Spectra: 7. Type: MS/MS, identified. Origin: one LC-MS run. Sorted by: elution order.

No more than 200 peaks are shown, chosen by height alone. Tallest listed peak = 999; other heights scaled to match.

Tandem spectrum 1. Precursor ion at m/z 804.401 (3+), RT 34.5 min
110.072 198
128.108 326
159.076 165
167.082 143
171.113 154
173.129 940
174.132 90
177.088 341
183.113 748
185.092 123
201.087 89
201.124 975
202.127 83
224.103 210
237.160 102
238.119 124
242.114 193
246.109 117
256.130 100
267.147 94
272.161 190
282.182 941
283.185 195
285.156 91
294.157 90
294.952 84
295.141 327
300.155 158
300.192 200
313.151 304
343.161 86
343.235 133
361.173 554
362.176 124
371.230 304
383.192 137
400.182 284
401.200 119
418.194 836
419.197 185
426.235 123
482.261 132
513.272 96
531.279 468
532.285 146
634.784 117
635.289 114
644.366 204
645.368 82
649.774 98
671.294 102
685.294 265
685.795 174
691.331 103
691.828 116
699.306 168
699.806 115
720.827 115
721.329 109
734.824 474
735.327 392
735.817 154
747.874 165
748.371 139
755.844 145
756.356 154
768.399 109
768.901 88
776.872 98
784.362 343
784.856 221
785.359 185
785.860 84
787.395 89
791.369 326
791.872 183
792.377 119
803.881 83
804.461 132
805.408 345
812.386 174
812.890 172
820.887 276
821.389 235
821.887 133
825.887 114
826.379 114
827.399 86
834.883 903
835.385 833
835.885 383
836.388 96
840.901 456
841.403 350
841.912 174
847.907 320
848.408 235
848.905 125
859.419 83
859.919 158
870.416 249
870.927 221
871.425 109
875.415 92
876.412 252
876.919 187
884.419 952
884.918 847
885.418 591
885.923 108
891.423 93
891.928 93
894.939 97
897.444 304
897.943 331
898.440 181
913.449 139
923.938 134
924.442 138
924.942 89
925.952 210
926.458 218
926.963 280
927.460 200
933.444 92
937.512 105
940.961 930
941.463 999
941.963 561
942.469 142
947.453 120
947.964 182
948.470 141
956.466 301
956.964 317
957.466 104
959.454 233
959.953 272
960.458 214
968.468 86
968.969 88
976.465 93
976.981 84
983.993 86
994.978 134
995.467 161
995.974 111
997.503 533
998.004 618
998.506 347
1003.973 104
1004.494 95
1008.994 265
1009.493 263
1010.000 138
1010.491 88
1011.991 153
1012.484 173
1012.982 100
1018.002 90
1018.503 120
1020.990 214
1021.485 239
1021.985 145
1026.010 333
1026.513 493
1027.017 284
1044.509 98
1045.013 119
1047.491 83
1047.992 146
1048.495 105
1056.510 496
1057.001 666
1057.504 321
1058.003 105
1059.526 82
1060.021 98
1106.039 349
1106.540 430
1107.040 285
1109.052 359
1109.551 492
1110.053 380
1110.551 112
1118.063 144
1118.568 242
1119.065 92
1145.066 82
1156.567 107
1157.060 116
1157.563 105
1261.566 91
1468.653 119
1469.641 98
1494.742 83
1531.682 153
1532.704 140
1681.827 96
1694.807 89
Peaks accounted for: y2 +AS 177.088, y4 +PS 361.173, y5 +G 418.194, y6 +I 531.279, y7 +I 644.366, y10 +GHV 937.512, y16^2 768.399, y20^2 956.466, y21^2 +E 1020.990, y22^2 +A 1056.510, y23^2 +V 1106.039, y24^2 +T 1156.567, b2 +VT 201.124, b3 +V 300.192, b4 +A 371.230, b13 1261.566, b17^2 834.883, b18^2 +V 884.419, b19^2 +I 940.961, b20^2 +I 997.503, b21^2 +G 1026.010, b23^2 +PS 1118.063, y2-18 159.076, y3-18 246.109, y4-18 343.161, y5-18 400.182, y6-18 513.272, y20-18^2 947.453, y22-18^2 1047.491, y22-17^2 1047.992, b2-18 183.113, b3-18 282.182, b5-18 482.261, b17-18^2 825.887, b18-18^2 875.415, b23-18^2 1109.052, b24-17^2 1145.066, a2 173.129, a4 343.235, int PS-18 167.082, int VA 171.113, int PS 185.092, int AE 201.087, int GPS-18 224.103, int PSA-18 238.119, int GPS 242.114, int PSA 256.130, int TVA 272.161, int VGH 294.157, int VAE 300.155, int GPSA 313.151, Imm-H 110.072, a2 isotope 174.132, b2 isotope 202.127, b3-18 isotope 283.185, y4 isotope 362.176, y5 isotope 419.197, y6 isotope 532.285, y7 isotope 645.368, y16^2 isotope 768.901, b17^2 isotope 835.385, b17^2 2nd isotope 835.885, b17^2 3rd isotope 836.388, b18^2 isotope 884.918, b18^2 2nd isotope 885.418, b18^2 3rd isotope 885.923, b19^2 isotope 941.463, b19^2 2nd isotope 941.963, b19^2 3rd isotope 942.469, y20^2 isotope 956.964, y20^2 2nd isotope 957.466, b20^2 isotope 998.004, b20^2 2nd isotope 998.506, y21^2 isotope 1021.485, y21^2 2nd isotope 1021.985, b21^2 isotope 1026.513, b21^2 2nd isotope 1027.017, y22-17^2 isotope 1048.495, y23^2 isotope 1106.540, y23^2 2nd isotope 1107.040, b23-18^2 isotope 1109.551, b23-18^2 2nd isotope 1110.053, b23-18^2 3rd isotope 1110.551, b23^2 isotope 1118.568, b23^2 2nd isotope 1119.065, y24^2 isotope 1157.060, y24^2 2nd isotope 1157.563
Proposed peptides:
1. VTVAESSSDGRGDNVGHVIIGPSAS (0.99)
Share of listed intensity explained: 58%; Taxon: Homo sapiens

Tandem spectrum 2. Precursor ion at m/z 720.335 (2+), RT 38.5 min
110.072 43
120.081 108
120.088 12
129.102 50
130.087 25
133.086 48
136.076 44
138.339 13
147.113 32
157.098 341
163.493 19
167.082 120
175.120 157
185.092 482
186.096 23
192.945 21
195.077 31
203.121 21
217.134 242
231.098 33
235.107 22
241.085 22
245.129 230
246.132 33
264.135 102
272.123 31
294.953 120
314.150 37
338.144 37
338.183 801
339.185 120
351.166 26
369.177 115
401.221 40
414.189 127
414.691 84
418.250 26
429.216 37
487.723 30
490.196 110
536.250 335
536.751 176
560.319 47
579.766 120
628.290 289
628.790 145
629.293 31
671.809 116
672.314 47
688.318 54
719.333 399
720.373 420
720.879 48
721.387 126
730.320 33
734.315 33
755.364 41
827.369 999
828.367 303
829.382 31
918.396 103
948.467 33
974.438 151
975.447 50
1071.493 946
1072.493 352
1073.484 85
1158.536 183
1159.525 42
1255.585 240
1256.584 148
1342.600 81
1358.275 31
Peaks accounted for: y1 +R 175.120, y2 +Y 338.183, y5 +NYD 730.320, y6 +P 827.369, y6^2 414.189, y7 +F 974.438, y7^2 487.723, y8 +P 1071.493, y8^2 536.250, y9^2 +S 579.766, y10 +P 1255.585, y10^2 628.290, y11 +S 1342.600, y11^2 671.809, b2 +PS 185.092, b4 +PS 369.177, b2-18 167.082, b3-18 264.135, b4-18 351.166, a2 157.098, int PF-28 217.134, int PF 245.129, int SPS 272.123, int PSPF 429.216, int PNYD 490.196, int PFPNYD 734.315, Imm-F 120.081, Imm-Y 136.076, b2 isotope 186.096, int PF isotope 246.132, y2 isotope 339.185, y6^2 isotope 414.691, y8^2 isotope 536.751, y10^2 isotope 628.790, y10^2 2nd isotope 629.293, y11^2 isotope 672.314, y6 isotope 828.367, y7 isotope 975.447, y8 isotope 1072.493, y10 isotope 1256.584
Proposed peptides:
1. PSPSPFPNYDYR (0.99)
Share of listed intensity explained: 78%; Taxon: Homo sapiens

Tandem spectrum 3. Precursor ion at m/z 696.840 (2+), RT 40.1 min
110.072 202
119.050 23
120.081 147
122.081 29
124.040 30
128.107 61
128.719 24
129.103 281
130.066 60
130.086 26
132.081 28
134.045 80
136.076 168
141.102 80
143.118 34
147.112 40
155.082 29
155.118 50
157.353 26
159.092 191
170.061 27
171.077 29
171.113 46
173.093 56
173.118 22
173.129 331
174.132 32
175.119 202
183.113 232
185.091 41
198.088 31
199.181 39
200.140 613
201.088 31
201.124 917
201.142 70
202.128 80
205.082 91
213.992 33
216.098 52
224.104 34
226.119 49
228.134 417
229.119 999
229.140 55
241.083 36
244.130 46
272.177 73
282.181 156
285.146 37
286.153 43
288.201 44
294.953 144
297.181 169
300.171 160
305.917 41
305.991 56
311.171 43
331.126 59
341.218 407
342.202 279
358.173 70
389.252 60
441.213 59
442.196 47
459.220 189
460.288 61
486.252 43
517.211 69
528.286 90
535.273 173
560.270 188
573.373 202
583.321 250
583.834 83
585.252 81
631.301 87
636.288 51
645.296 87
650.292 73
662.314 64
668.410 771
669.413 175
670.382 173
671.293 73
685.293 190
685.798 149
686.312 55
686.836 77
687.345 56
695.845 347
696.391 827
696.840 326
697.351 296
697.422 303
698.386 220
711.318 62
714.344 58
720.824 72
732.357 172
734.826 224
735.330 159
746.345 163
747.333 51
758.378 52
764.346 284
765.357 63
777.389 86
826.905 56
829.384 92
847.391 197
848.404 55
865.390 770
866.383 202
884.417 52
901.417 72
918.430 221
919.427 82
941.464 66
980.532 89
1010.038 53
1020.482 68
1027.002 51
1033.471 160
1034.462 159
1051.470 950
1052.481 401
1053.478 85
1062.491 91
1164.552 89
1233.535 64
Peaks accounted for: y1 +D 134.045, y2 +A 205.082, y5 +KTT 535.273, y6 +D 650.292, y7 +N 764.346, y8 +T 865.390, y9 +W 1051.470, y10 +I 1164.552, b2 +N[Deamidated]L 229.119, b3 +I 342.202, b4 +W 528.286, y9-18 1033.471, a2 201.124, p^2 696.840, int TND 331.126, int NDK 358.173, int TNDK 459.220, Imm-W 159.092, a2 isotope 202.128, y7 isotope 765.357, y9 isotope 1052.481, y9 2nd isotope 1053.478
Proposed peptides:
1. N[Deamidated]LIWTNDKTTAD (0.99)
Share of listed intensity explained: 33%; Taxon: Homo sapiens

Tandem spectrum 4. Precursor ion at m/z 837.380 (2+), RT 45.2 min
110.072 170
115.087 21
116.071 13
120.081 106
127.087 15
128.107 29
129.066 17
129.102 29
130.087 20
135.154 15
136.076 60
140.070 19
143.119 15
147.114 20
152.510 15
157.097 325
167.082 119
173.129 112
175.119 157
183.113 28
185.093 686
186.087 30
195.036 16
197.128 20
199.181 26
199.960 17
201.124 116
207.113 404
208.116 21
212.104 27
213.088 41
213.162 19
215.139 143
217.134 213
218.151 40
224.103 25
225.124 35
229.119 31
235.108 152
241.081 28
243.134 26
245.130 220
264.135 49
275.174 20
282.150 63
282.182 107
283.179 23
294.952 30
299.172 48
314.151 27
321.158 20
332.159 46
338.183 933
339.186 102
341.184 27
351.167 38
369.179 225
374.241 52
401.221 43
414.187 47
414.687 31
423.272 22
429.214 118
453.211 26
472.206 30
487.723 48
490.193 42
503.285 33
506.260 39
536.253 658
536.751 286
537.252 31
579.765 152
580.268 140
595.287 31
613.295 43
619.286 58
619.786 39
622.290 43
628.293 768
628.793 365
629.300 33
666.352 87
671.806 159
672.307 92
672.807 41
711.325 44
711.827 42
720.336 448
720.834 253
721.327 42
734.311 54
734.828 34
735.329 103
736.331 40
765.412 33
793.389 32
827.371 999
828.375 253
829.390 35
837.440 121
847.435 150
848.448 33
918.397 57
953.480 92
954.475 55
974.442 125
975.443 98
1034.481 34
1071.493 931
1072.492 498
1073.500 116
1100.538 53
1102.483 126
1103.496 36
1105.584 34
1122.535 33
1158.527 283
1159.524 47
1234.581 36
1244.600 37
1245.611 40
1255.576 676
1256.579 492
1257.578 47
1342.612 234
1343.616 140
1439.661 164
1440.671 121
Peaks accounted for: y1 +R 175.119, y2 +Y 338.183, y3 +D 453.211, y6 +PNY 827.371, y7 +F 974.442, y7^2 487.723, y8 +P 1071.493, y8^2 536.253, y9 +S 1158.527, y9^2 579.765, y10 +P 1255.576, y10^2 628.293, y11 +S 1342.612, y11^2 671.806, y12 +P 1439.661, y12^2 720.336, b2 +SF 235.108, b3 +P 332.159, y2-17 321.158, y10-18^2 619.286, y12-18^2 711.325, b3-18 314.151, b8-18 829.390, a2 207.113, int PS-28 157.097, int PS-18 167.082, int PS 185.093, int PN 212.104, int FP-28 217.134, int FP 245.130, int PSPS 369.179, int FPSP 429.214, int PNYD 490.193, Imm-F 120.081, Imm-Y 136.076, a2 isotope 208.116, y2 isotope 339.186, y8^2 isotope 536.751, y8^2 2nd isotope 537.252, y9^2 isotope 580.268, y10-18^2 isotope 619.786, y10^2 isotope 628.793, y10^2 2nd isotope 629.300, y11^2 isotope 672.307, y11^2 2nd isotope 672.807, y12-18^2 isotope 711.827, y12^2 isotope 720.834, y6 isotope 828.375, y7 isotope 975.443, y8 isotope 1072.492, y8 2nd isotope 1073.500, y9 isotope 1159.524, y10 isotope 1256.579, y10 2nd isotope 1257.578, y11 isotope 1343.616, y12 isotope 1440.671
Proposed peptides:
1. SFPSPSPFPNYDYR (0.90)
Share of listed intensity explained: 80%; Taxon: Homo sapiens

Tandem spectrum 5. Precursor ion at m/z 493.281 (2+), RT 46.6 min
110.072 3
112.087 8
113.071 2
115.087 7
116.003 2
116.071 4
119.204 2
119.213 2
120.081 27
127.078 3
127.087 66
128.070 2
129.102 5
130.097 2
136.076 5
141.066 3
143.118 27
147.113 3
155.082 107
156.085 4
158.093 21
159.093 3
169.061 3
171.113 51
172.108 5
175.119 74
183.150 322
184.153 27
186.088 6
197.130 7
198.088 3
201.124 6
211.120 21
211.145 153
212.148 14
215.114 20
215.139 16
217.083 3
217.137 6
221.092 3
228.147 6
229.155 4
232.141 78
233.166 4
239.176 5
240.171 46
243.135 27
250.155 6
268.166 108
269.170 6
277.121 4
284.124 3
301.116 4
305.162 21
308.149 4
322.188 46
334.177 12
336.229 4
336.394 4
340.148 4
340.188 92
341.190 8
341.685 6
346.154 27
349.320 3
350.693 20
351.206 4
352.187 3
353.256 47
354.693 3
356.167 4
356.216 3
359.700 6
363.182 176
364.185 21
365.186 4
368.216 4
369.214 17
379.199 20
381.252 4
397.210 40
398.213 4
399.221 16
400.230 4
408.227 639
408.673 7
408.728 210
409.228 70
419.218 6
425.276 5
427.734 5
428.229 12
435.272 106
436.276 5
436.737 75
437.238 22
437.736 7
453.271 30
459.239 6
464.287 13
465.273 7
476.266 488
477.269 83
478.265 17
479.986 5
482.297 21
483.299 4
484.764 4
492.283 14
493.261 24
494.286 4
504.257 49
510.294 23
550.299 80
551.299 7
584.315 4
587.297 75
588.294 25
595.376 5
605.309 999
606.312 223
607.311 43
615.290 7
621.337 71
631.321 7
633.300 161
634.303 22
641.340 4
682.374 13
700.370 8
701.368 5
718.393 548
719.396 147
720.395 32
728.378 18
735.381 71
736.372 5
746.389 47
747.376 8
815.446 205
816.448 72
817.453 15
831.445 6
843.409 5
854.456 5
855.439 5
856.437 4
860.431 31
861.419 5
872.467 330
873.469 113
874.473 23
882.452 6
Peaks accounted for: y1 +R 175.119, y2 +G 232.141, y3 +M 363.182, y4 +L 476.266, y5 +E 605.309, y6 +L 718.393, y6^2 359.700, y7 +P 815.446, y7^2 408.227, y8 +G 872.467, y8^2 436.737, b2 +LG 171.113, b3 +P 268.166, b4 +L 381.252, b5 +E 510.294, y1-17 158.093, y2-17 215.114, y3-17 346.154, y4-17 459.239, y5-18 587.297, y6-18^2 350.693, y7-18^2 399.221, y8-18 854.456, y8-17 855.439, y8-18^2 427.734, y8-17^2 428.229, b3-18 250.155, a2 143.118, a3 240.171, a4 353.256, a5 482.297, p-17^2 484.764, int GP-28 127.087, int GP 155.082, int PL-28 183.150, int PL 211.145, int LE-28 215.139, int LE 243.135, int PLE 340.188, int LEL 356.216, int GPLE 397.210, int PLEL 453.271, int PLELM 584.315, Imm-R-17 112.087, int GP isotope 156.085, int PL-28 isotope 184.153, int PL isotope 212.148, b3 isotope 269.170, int PLE isotope 341.190, y3 isotope 364.185, y3 2nd isotope 365.186, int GPLE isotope 398.213, y7^2 isotope 408.728, y7^2 2nd isotope 409.228, y8^2 isotope 437.238, y8^2 2nd isotope 437.736, y4 isotope 477.269, a5 isotope 483.299, y5 isotope 606.312, y5 2nd isotope 607.311, y6 isotope 719.396, y6 2nd isotope 720.395, y7 isotope 816.448, y7 2nd isotope 817.453, y8-17 isotope 856.437, y8 isotope 873.469, y8 2nd isotope 874.473
Proposed peptides:
1. LGPLELMGR (0.99)
Share of listed intensity explained: 84%; Taxon: Homo sapiens

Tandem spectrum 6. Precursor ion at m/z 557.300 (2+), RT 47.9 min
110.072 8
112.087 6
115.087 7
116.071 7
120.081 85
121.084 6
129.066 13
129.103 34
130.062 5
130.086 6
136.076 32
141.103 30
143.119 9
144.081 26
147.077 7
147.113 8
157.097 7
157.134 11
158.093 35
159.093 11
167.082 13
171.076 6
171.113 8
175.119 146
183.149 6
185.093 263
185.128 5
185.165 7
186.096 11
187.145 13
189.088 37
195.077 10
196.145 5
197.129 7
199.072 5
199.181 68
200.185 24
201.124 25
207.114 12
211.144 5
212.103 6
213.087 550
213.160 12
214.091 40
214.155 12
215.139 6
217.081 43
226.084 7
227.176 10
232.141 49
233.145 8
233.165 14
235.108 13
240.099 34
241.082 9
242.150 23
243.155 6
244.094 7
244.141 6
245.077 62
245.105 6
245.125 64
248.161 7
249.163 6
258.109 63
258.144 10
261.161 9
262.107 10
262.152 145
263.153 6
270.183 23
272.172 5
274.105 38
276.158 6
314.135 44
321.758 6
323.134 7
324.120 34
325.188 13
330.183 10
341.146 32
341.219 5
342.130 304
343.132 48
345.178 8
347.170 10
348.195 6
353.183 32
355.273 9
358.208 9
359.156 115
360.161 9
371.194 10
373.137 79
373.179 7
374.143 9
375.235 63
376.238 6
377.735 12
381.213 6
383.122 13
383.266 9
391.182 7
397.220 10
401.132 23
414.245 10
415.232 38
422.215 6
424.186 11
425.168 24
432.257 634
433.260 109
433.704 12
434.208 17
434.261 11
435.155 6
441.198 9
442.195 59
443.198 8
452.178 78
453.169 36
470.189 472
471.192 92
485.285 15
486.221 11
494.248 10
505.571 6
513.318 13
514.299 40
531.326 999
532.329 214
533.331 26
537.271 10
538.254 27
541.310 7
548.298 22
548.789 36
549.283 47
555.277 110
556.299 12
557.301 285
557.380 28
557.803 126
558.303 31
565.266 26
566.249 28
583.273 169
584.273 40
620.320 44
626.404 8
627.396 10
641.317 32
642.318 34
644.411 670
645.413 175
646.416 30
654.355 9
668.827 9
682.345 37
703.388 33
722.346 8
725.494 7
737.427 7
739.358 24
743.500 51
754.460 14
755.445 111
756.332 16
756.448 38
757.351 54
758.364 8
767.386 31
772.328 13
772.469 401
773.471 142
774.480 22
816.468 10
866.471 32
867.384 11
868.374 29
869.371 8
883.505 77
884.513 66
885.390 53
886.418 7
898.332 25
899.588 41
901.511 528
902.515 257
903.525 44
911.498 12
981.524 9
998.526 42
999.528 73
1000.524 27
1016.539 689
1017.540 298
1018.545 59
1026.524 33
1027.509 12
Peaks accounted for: y1 +R 175.119, y2 +S 262.152, y3 +I 375.235, y4 +G 432.257, y5 +V 531.326, y6 +I 644.411, y7 +Q 772.469, y8 +E 901.511, y9 +D 1016.539, b2 +PD 213.087, b3 +E 342.130, b4 +Q 470.189, b5 +I 583.273, b6 +V 682.345, b7 +G 739.358, y1-17 158.093, y2-18 244.141, y2-17 245.125, y3-17 358.208, y4-18 414.245, y4-17 415.232, y5-18 513.318, y5-17 514.299, y6-18 626.404, y7-18 754.460, y7-17 755.445, y7-18^2 377.735, y8-18 883.505, y9-18 998.526, b2-18 195.077, b3-18 324.120, b4-18 452.178, b5-18 565.266, b5-17 566.249, a2 185.093, a3 314.135, a4 442.195, a5 555.277, p-18^2 548.298, p-17^2 548.789, p^2 557.301, int VG-28 129.103, int GI-28 143.119, int VG 157.097, int GI 171.113, int IV-28 185.165, int IS 201.124, int IV 213.160, int QI-28 214.155, int DE-28 217.081, int EQ-18 240.099, int QI 242.150, int DE 245.077, int EQ 258.109, int GIS 258.144, int IVG 270.183, int QIV 341.219, int EQI-18 353.183, int EQI 371.194, int DEQ 373.137, int IVGI 383.266, int DEQI 486.221, Imm-R-17 112.087, a2 isotope 186.096, b2 isotope 214.091, int QI isotope 243.155, y2 isotope 263.153, b3 isotope 343.132, int DEQ isotope 374.143, y3 isotope 376.238, y4 isotope 433.260, y4 2nd isotope 434.261, a4 isotope 443.198, b4 isotope 471.192, y5 isotope 532.329, y5 2nd isotope 533.331, p^2 isotope 557.803, p^2 2nd isotope 558.303, b5 isotope 584.273, y6 isotope 645.413, y6 2nd isotope 646.416, y7-17 isotope 756.448, y7 isotope 773.471, y7 2nd isotope 774.480, y8-18 isotope 884.513, y8 isotope 902.515, y8 2nd isotope 903.525, y9 isotope 1017.540, y9 2nd isotope 1018.545
Proposed peptides:
1. PDEQIVGISR (0.99)
Share of listed intensity explained: 83%; Taxon: Homo sapiens

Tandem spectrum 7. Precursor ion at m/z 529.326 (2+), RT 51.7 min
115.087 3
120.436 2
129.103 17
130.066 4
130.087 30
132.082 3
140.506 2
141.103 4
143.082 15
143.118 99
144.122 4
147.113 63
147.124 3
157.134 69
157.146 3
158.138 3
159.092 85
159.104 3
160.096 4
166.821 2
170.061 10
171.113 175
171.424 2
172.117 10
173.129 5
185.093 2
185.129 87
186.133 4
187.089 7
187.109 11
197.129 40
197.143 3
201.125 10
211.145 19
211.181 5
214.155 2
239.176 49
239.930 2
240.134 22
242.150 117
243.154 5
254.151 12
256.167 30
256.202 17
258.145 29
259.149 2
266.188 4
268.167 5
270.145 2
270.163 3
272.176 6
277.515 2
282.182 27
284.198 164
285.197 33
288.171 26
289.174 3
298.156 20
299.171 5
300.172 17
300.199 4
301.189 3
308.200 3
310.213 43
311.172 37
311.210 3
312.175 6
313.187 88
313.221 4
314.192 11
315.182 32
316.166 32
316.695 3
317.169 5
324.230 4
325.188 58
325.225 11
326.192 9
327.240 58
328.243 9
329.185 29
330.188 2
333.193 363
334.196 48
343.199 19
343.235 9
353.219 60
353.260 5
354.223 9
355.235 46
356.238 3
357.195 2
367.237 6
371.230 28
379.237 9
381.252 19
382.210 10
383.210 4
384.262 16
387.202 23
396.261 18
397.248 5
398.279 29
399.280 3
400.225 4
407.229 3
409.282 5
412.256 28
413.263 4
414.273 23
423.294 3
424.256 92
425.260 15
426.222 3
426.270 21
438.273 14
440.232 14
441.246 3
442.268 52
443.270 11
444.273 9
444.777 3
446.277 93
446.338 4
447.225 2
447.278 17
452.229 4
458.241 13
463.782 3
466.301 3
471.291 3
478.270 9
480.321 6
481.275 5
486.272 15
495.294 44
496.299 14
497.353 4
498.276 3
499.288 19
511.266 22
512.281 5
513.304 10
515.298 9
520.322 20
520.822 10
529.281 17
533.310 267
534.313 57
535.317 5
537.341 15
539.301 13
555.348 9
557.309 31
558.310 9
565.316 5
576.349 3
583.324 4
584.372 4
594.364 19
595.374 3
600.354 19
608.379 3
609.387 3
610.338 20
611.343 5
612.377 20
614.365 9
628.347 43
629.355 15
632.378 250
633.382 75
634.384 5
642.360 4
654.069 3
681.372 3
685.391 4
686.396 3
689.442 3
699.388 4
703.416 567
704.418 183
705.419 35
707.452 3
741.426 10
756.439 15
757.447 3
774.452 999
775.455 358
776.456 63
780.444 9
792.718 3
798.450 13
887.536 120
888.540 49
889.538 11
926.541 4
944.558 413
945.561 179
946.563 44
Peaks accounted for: y1 +K 147.113, y2 +W 333.193, y3 +L 446.277, y4 +S 533.310, y5 +V 632.378, y5^2 316.695, y6 +A 703.416, y7 +A 774.452, y8 +I 887.536, y9 +G 944.558, b2 +LG 171.113, b3 +I 284.198, b4 +A 355.235, b5 +A 426.270, b7 +VS 612.377, y1-18 129.103, y1-17 130.087, y2-18 315.182, y2-17 316.166, y4-18 515.298, y5-18 614.365, y7-18 756.439, y9-18 926.541, y9-18^2 463.782, b3-18 266.188, b7-18 594.364, b8-18 707.452, a2 143.118, a3 256.202, a4 327.240, a5 398.279, p-18^2 520.322, int AA-28 115.087, int AA 143.082, int IA-28 157.134, int SL-28 173.129, int IA 185.129, int VS 187.109, int SL 201.125, int AVS-18 240.134, int GIA 242.150, int IAA 256.167, int AVS 258.145, int LW-28 272.176, int LW 300.172, int GIAA 313.187, int AAVS 329.185, int AVSL 371.230, int SLW 387.202, int VSLW 486.272, Imm-W 159.092, a2 isotope 144.122, int IA-28 isotope 158.138, Imm-W isotope 160.096, b2 isotope 172.117, int IA isotope 186.133, int GIA isotope 243.154, int AVS isotope 259.149, int GIAA isotope 314.192, y2-17 isotope 317.169, a4 isotope 328.243, int AAVS isotope 330.188, y2 isotope 334.196, b4 isotope 356.238, a5 isotope 399.280, y3 isotope 447.278, p-18^2 isotope 520.822, y4 isotope 534.313, y4 2nd isotope 535.317, y5 isotope 633.382, y5 2nd isotope 634.384, y6 isotope 704.418, y6 2nd isotope 705.419, y7-18 isotope 757.447, y7 isotope 775.455, y7 2nd isotope 776.456, y8 isotope 888.540, y8 2nd isotope 889.538, y9 isotope 945.561, y9 2nd isotope 946.563
Proposed peptides:
1. LGIAAVSLWK (0.99)
Share of listed intensity explained: 80%; Taxon: Homo sapiens

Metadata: Sample from Homo sapiens. Spectra were acquired by HCD fragmentation.